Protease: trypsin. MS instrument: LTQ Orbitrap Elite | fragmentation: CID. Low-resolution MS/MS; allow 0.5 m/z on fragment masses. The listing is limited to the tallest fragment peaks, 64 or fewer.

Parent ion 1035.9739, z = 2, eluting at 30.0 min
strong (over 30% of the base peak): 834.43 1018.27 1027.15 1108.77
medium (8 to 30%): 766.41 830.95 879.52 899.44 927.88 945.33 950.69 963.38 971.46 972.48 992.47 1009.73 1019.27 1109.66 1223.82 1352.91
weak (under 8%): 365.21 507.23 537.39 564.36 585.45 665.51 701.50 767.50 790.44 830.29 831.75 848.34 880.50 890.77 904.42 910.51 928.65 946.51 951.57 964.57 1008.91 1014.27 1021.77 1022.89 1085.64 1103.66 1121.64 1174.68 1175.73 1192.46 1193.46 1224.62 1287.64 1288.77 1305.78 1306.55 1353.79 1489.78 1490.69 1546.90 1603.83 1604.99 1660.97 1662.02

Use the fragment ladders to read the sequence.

Precursor record: m/z 1035.9739 | charge 2+ | neutral mass 2069.933 Da.

We read the y series from the C-terminus, starting from water plus a proton (19.018):
y? 537.39: +518.37 = residues not identified by this step
y? 665.51: +128.12 = K/Q
y? 766.41: +100.90 = T
y? 879.52: +113.11 = L/I
y? 950.69: +71.17 = A
y? 1021.77: +71.08 = A
y? 1108.77: +87.00 = S
y? 1223.82: +115.05 = D
y? 1352.91: +129.09 = E
y? 1489.78: +136.87 = H
y? 1546.90: +57.12 = G
y? 1603.83: +56.93 = G
y? 1660.97: +57.14 = G
Spacing between the final y ion and MH+: 409.97 = residues not identified by this step

The b ions, taken from the N-terminus, build up from a proton (1.007):
b? 848.34: +847.33 = residues not identified by this step
b? 963.38: +115.04 = D
b? 1121.64: +158.26 = maybe A + S, or G + T; order not shown
b? 1192.46: +70.82 = A
b? 1305.78: +113.32 = L/I

Partial sequence: [409.97]GGGHEDSAALT(K/Q)[518.37]. Leu and Ile weigh the same, so both are written L.

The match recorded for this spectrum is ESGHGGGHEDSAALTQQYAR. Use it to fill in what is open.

The gap of 409.97 is ESGH, calculated 410.155.
The gap of 518.37 is QYAR, calculated 518.260.
Whole peptide: calculated 2069.915 Da, measured 2069.933.

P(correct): 99%
Peak annotations:
507.23 → b_6-18
537.39 → y_4
564.36 → b_7-18
665.51 → y_5
701.50 → b_8-18
766.41 → y_6
767.50 → y_6 13C
830.95 → y_16(2+)
848.34 → b_9
879.52 → y_7
880.50 → y_7 13C
899.44 → y_17(2+)
945.33 → b_10-18
946.51 → b_10-18 13C
950.69 → y_8
951.57 → y_8 13C
963.38 → b_10
964.57 → b_10 13C
971.46 → y_19(2+)
1021.77 → y_9
1022.89 → y_9 13C
1027.15 → prec-18(2+)
1103.66 → b_12-18
1108.77 → y_10
1109.66 → y_10 13C
1121.64 → b_12
1174.68 → b_13-18
1175.73 → b_13-18 13C
1192.46 → b_13
1193.46 → b_13 13C
1223.82 → y_11
1287.64 → b_14-18
1288.77 → b_14-18 13C
1305.78 → b_14
1352.91 → y_12
1353.79 → y_12 13C
1489.78 → y_13
1490.69 → y_13 13C
1546.90 → y_14
1603.83 → y_15
1604.99 → y_15 13C
1660.97 → y_16
1662.02 → y_16 13C